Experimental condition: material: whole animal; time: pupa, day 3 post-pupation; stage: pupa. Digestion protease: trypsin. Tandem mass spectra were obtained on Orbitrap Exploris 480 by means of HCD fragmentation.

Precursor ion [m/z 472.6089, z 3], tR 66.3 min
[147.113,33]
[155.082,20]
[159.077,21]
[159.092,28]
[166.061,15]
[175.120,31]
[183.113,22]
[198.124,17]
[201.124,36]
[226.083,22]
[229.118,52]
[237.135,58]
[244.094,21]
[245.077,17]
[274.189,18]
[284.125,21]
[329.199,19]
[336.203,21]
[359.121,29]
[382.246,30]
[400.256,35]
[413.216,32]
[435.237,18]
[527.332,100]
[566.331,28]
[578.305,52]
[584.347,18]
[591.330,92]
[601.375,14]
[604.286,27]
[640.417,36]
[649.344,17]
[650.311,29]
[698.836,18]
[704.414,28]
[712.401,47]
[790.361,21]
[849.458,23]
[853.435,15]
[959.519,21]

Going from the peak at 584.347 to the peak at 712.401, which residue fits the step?
They sit 128.054 apart, and that matches glutamine (Q) (residue mass 128.059).

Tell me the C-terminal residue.
Arginine, i.e. R.

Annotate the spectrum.
- y1 +R, 175.120
- y3 +M[Oxidation]L, 435.237
- y5 +GV, 591.330
- y6 +I, 704.414
- b4, 400.256
- b6 +PS, 584.347
- b7 +Q, 712.401
- y5-CH4SO, 527.332
- y6-CH4SO, 640.417
- b4-H2O, 382.246
- b6-H2O, 566.331

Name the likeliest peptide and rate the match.
KGLTPSQIGVM[Oxidation]LR, probability 0.99
Likely also present: VHVQGGITGLPPGEYGFHVHEK, charge 5, m/z 472.45; its peaks: y1 147.113, b2 237.135, b3 336.203, y3 413.216, b6 578.305, y5 649.344, b9 849.458, y7 853.435